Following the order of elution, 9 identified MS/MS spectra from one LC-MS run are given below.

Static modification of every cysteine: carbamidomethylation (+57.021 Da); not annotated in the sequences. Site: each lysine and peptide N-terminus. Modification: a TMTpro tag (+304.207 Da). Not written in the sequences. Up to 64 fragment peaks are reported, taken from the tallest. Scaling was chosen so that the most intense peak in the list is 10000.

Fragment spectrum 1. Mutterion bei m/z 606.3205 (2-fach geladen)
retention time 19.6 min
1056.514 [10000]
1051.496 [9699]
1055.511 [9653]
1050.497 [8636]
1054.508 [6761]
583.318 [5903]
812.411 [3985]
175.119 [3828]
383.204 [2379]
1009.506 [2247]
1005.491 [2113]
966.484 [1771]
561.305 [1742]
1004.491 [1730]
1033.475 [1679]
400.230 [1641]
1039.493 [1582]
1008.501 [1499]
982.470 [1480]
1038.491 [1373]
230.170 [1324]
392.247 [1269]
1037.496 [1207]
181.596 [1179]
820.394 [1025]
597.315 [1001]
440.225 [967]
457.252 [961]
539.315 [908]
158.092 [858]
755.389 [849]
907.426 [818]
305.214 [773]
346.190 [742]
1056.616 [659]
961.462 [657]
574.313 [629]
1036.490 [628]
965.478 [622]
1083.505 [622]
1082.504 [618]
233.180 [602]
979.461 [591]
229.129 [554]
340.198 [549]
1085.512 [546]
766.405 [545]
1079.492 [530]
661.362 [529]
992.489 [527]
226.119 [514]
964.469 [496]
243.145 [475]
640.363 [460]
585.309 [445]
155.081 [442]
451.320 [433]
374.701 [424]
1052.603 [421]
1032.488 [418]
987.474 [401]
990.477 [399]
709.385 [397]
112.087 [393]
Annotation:
- 112.087: imm(R-NH3)
- 158.092: y1-NH3
- 175.119: y1
- 226.119: internal PGA
- 229.129: y5^2
- 305.214: intact tag
- 383.204: y4-NH3
- 392.247: b1
- 400.230: y4
- 440.225: y5-NH3
- 457.252: y5
- 539.315: b2
- 597.315: precursor-H2O^2
- 640.363: b3
- 755.389: b4
- 812.411: b5
- 820.394: y8
- 966.484: b7
Likeliest peptide: SFTS[Formyl]GPGAR
Chance of being right: 85%
Lower-ranked matches: SFT[Formyl]SGPGAR [5%]
Modifications: formylation on S4; Mass error: -0.2 ppm; Cleavages seen: 7 of 8; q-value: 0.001; Observed mass: 1210.626 Da; Order not shown by the fragments: P6-G7

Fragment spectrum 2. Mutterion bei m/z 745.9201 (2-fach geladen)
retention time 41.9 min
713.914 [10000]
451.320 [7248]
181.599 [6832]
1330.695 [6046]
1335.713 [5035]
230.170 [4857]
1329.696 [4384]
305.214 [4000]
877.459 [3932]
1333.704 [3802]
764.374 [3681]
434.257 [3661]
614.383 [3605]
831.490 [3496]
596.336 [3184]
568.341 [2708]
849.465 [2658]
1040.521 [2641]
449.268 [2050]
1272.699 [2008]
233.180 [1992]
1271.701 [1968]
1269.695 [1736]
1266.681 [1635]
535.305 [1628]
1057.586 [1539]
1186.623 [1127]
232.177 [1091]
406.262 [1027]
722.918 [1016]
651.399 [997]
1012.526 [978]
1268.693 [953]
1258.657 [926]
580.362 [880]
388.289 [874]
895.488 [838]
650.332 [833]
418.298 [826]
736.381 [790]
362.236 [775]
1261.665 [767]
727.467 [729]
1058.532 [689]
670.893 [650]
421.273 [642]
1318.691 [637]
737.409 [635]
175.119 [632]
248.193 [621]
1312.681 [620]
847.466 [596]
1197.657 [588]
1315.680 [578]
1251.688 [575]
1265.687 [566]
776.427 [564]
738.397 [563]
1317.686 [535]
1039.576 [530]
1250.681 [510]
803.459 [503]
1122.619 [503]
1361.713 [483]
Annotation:
- 305.214: intact tag
- 406.262: a1
- 434.257: b1
- 451.320: y1
- 535.305: b2
- 614.383: y2
- 650.332: b3
- 727.467: y3
- 736.381: a4
- 737.409: precursor-NH3^2
- 764.374: b4
- 849.465: a5
- 877.459: b5
- 1012.526: a6
- 1039.576: y6-H2O
- 1040.521: b6
- 1057.586: y6
Likeliest peptide: ETS[Formyl]NLYK
Chance of being right: 90%
Lower-ranked matches: n/a
Modifications: formylation on S3; Mass error: -1.1 ppm; Cleavages seen: 6 of 6; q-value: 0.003; Observed mass: 1489.826 Da; Order not shown by the fragments: none

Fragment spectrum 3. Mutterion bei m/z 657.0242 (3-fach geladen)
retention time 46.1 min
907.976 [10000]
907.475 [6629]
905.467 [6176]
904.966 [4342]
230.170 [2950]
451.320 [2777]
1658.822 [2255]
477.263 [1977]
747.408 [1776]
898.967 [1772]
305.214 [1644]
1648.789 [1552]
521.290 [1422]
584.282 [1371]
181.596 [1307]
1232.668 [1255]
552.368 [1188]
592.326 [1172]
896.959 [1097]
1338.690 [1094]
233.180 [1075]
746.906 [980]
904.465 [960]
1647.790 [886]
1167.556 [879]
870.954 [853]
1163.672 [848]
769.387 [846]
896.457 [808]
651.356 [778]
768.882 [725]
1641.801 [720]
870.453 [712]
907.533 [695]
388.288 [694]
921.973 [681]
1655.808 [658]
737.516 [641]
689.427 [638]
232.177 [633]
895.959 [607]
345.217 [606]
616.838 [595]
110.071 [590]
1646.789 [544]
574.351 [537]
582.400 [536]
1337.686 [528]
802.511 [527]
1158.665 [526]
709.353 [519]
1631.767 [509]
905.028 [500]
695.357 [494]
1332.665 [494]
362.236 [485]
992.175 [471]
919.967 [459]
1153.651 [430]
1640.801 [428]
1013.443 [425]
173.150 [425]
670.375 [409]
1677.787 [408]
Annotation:
- 110.071: imm(H)
- 305.214: intact tag
- 345.217: y3^2
- 362.236: b1
- 451.320: y1
- 477.263: b2
- 552.368: y2
- 651.356: precursor-NH3^3
- 689.427: y3
- 709.353: b10^2
- 746.906: y10^2
- 802.511: y4
- 1163.672: y7
- 1167.556: b8
Likeliest peptide: GDNQSPIELHTK, carrying a sodium ion in place of a proton (+21.982 Da) at an undetermined site
Chance of being right: 90%
Lower-ranked matches: n/a
Observed mass: 1968.051 Da

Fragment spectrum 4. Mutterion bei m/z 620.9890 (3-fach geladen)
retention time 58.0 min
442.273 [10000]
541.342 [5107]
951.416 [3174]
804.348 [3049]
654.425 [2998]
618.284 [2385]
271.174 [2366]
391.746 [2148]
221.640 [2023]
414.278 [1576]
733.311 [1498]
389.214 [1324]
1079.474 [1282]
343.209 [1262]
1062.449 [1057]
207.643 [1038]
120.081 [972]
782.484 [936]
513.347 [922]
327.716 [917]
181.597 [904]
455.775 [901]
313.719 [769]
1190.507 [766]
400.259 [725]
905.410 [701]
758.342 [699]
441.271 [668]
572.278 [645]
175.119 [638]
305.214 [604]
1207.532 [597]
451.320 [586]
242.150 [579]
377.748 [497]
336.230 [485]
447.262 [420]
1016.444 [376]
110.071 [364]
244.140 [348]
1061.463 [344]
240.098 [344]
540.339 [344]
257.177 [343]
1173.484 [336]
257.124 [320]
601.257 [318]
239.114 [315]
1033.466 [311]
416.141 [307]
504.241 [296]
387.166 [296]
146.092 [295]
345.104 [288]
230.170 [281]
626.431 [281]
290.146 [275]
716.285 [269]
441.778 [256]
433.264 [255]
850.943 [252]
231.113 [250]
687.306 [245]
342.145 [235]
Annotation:
- 110.071: imm(H)
- 120.081: imm(F)
- 175.119: y1
- 221.640: b1^2
- 242.150: internal LQ
- 257.124: internal QQ
- 271.174: b2^2
- 290.146: y2
- 305.214: intact tag
- 327.716: b3^2
- 345.104: internal DND
- 389.214: y3
- 391.746: b4^2
- 414.278: a1
- 416.141: internal ADND
- 442.273: b1
- 447.262: b5-NH3^2
- 455.775: b5^2
- 504.241: y4
- 513.347: a2
- 541.342: b2
- 601.257: y5-NH3
- 618.284: y5
- 626.431: a3
- 654.425: b3
- 716.285: y6-NH3
- 733.311: y6
- 782.484: b4
- 804.348: y7
- 951.416: y8
- 1061.463: y9-H2O
- 1062.449: y9-NH3
- 1079.474: y9
- 1190.507: y10-NH3
- 1207.532: y10
Likeliest peptide: HVLQQFADNDVS[Formyl]R
Chance of being right: 90%
Lower-ranked matches: n/a
Modifications: formylation on S12; Mass error: +0.1 ppm; Cleavages seen: 12 of 12; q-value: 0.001; Observed mass: 1859.945 Da; Order not shown by the fragments: none

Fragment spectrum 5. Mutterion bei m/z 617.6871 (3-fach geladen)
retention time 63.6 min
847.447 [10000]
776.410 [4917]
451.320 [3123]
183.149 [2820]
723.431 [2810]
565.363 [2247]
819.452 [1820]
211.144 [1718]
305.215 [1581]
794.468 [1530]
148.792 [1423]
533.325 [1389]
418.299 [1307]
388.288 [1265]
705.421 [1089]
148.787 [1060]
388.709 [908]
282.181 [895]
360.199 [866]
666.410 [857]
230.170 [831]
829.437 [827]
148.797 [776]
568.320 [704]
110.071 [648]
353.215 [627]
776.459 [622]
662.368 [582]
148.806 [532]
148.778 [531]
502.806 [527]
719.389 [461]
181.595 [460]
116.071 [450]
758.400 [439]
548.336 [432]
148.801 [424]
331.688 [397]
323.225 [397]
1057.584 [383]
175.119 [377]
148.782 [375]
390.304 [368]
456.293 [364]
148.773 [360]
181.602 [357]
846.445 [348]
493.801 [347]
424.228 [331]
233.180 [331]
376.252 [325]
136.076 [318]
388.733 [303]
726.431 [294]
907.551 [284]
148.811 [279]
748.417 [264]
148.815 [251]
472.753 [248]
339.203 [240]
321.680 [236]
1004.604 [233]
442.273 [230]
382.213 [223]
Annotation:
- 183.149: internal PL-CO
- 211.144: internal PL
- 282.181: internal APL
- 305.215: intact tag
- 339.203: internal GAPL
- 353.215: y4-H2O^2
- 388.733: y5-H2O^2
- 390.304: a1
- 418.299: b1
- 451.320: y1
- 493.801: y7-H2O^2
- 502.806: y7^2
- 533.325: b2
- 548.336: y2-NH3
- 565.363: y2
- 662.368: b3
- 666.410: y3
- 705.421: y4-H2O
- 719.389: b4
- 723.431: y4
- 748.417: a5
- 758.400: b5-H2O
- 776.410: b5
- 776.459: y5-H2O
- 794.468: y5
- 819.452: a6
- 829.437: b6-H2O
- 847.447: b6
- 907.551: y6
- 1004.604: y7
- 1057.584: b8
Likeliest peptide: LDQ[Deamidated]GGAPLAGTNK
Chance of being right: 99%
Lower-ranked matches: n/a
Modifications: deamidation on Q3; Mass error: -0.0 ppm; Cleavages seen: 12 of 12; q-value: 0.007; Observed mass: 1850.039 Da; Order not shown by the fragments: none

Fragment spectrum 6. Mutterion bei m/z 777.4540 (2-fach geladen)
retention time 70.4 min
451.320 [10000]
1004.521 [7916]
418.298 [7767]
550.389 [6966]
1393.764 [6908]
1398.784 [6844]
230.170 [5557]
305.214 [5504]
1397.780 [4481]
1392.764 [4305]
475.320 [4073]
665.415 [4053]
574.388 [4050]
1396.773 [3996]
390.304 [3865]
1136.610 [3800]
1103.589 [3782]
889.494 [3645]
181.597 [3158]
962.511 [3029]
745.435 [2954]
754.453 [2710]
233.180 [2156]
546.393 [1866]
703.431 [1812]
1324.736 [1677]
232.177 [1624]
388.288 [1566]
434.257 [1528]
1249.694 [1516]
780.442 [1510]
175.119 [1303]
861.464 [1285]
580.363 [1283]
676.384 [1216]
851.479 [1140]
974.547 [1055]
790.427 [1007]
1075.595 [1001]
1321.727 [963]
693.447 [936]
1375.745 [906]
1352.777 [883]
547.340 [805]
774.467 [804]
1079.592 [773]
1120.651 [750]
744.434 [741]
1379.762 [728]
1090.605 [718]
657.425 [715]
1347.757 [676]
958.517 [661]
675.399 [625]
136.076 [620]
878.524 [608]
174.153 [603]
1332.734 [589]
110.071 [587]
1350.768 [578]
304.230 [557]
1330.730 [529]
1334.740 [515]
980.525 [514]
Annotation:
- 305.214: intact tag
- 390.304: a1
- 418.298: b1
- 451.320: y1
- 475.320: b2
- 546.393: a3
- 550.389: y2
- 574.388: b3
- 665.415: y3
- 703.431: b4
- 774.467: b5
- 780.442: y4
- 851.479: y5
- 889.494: b6
- 962.511: y6-H2O
- 980.525: y6
- 1004.521: b7
- 1075.595: a8
- 1079.592: y7
- 1103.589: b8
- 1136.610: y8
Likeliest peptide: LGVT[Formyl]ADDVK
Chance of being right: 90%
Lower-ranked matches: n/a
Modifications: formylation on T4; Mass error: -1.5 ppm; Cleavages seen: 8 of 8; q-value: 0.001; Observed mass: 1552.893 Da; Order not shown by the fragments: none

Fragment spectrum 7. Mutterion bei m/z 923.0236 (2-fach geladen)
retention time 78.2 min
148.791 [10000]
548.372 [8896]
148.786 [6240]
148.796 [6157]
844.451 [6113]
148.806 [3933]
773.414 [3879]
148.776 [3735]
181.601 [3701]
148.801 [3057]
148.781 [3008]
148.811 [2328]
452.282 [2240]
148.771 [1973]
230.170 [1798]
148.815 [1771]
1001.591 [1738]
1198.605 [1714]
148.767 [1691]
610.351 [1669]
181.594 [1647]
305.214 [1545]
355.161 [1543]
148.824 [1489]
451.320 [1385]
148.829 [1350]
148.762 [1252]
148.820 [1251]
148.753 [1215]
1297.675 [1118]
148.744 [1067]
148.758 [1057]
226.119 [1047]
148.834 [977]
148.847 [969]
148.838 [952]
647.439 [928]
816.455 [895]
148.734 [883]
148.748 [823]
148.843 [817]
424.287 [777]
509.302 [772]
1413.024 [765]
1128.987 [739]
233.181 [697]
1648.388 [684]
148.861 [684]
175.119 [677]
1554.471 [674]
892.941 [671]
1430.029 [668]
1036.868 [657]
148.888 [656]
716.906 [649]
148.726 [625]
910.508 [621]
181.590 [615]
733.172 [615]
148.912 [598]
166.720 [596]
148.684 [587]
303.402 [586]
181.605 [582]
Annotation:
- 305.214: intact tag
- 355.161: internal PQE
- 424.287: a1
- 451.320: y1
- 452.282: b1
- 509.302: b2
- 548.372: y2
- 610.351: b3
- 647.439: y3
- 773.414: b4
- 816.455: a5
- 844.451: b5
- 1001.591: y6
- 1198.605: b8
- 1297.675: b9
Likeliest peptide: FGTYAPQEVPK
Chance of being right: 99%
Lower-ranked matches: n/a
Modifications: only the fixed ones; Mass error: -0.2 ppm; Cleavages seen: 8 of 10; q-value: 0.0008; Observed mass: 1844.033 Da; Order not shown by the fragments: P6-E8

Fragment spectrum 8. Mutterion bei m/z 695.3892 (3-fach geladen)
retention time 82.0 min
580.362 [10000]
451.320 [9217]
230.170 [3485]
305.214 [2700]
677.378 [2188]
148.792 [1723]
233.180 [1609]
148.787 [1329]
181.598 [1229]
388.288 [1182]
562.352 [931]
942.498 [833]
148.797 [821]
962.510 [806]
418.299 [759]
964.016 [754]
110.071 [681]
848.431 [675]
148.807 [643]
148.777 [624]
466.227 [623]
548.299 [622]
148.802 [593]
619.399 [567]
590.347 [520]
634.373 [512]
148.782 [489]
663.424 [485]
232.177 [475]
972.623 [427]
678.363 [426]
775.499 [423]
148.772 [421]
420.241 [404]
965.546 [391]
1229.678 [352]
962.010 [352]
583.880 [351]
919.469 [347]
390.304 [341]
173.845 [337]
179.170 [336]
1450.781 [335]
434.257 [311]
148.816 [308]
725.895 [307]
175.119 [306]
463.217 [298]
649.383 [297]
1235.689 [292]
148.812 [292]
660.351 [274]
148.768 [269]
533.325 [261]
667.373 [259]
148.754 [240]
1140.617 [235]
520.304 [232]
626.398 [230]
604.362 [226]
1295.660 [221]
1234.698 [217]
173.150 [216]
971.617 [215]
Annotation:
- 305.214: intact tag
- 434.257: b1
- 451.320: y1
- 562.352: y2-H2O
- 580.362: y2
- 634.373: b3
- 725.895: y10^2
- 1140.617: y7
- 1450.781: y10
Likeliest peptide: ETVPNVPQEALEK with a sodium ion in place of a proton (+21.982 Da) (unlocalised)
Chance of being right: 90%
Lower-ranked matches: n/a
Observed mass: 2083.146 Da

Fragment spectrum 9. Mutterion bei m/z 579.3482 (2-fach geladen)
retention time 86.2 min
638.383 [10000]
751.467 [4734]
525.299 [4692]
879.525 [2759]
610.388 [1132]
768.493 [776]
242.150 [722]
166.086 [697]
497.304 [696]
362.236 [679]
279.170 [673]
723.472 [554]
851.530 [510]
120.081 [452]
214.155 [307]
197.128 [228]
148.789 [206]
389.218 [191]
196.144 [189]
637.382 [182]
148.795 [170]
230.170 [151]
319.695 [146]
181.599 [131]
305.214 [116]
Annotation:
- 120.081: imm(F)
- 166.086: y1
- 214.155: internal LQ-CO
- 242.150: internal LQ
- 279.170: y2
- 305.214: intact tag
- 362.236: b1
- 389.218: y3-H2O
- 497.304: a2
- 525.299: b2
- 610.388: a3
- 638.383: b3
- 723.472: a4
- 751.467: b4
- 851.530: a5
- 879.525: b5
Likeliest peptide: GYLLQIF
Chance of being right: 99%
Lower-ranked matches: n/a
Modifications: only the fixed ones; Mass error: +0.1 ppm; Cleavages seen: 6 of 6; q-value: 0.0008; Observed mass: 1156.682 Da; Order not shown by the fragments: none

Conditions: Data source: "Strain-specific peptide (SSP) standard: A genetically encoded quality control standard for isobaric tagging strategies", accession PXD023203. The sample is from Mus musculus. A TMTpro 16-plex reference sample built from liver proteomes of eight genetically divergent mouse strains serves as a standard to measure reporter-ion interference, using peptides carrying strain-specific missense variants. The same mixed standard was injected in triplicate with three acquisition methods (high-resolution MS2, SPS-MS3, real-time-search MS3), each with and without FAIMS ion mobility. Mouse liver proteins digested with trypsin, peptides labelled with TMTpro 16-plex, pooled 1:1 across channels, C18 SPE; Orbitrap Eclipse LC-MS with hrMS2, SPS-MS3 or RTS-MS3 acquisition, with or without FAIMS. Peptides were produced with trypsin as the protease. The peptide ions were fragmented by HCD; the mass spectrometer was Orbitrap Eclipse.